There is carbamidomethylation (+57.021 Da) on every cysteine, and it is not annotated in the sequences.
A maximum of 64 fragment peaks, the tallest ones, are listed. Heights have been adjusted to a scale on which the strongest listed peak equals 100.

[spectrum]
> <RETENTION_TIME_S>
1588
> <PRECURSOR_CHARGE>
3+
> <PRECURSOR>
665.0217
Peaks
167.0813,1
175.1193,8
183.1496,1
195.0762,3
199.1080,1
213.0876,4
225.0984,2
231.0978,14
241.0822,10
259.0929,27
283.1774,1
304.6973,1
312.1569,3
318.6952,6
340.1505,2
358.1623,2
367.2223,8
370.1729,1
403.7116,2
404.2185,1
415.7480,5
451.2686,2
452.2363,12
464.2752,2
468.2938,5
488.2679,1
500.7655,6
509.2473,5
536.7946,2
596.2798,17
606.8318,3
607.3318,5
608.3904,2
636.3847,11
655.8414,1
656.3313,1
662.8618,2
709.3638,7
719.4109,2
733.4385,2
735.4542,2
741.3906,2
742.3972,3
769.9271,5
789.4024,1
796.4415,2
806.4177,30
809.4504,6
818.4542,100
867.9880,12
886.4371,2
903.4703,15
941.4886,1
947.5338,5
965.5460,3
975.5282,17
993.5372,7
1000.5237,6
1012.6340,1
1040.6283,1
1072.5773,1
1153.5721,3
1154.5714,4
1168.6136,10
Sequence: EEVPTLRPAPPPISGGGYR (prob. 99%)
Calculated mass: 1992.0429 Da; Precursor mass error: +0.2 ppm; Matched intensity: 81%; Bonds covered: 12 of 18; From protein: Fibrinogen beta chain (FGB, A0A8M1FDK5); Location: 135-153
Labelled peaks:
175.1193,y1
199.1080,internal PT
231.0978,a2
241.0822,b2-H2O
259.0929,b2
340.1505,b3-H2O
358.1623,b3
403.7116,y8++
404.2185,b7-H2O++
452.2363,y9++
468.2938,internal PTLR
488.2679,b9-H2O++
500.7655,y10++
509.2473,y5
536.7946,b10-H2O++
596.2798,y6
636.3847,internal PTLRPA
662.8618,y13++
709.3638,y7
769.9271,y15++
806.4177,y8
809.4504,y16-H2O++
818.4542,y16++
867.9880,y17++
886.4371,y9-NH3
903.4703,y9
965.5460,a9
975.5282,b9-H2O
993.5372,b9
1000.5237,y10
1072.5773,b10-H2O
1168.6136,y12

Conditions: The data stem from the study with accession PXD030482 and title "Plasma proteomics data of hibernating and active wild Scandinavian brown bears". The material is from Ursus arctos arctos. Protein digestion was performed with trypsin. Instrument used: Q Exactive HF. Fragmentation used: HCD.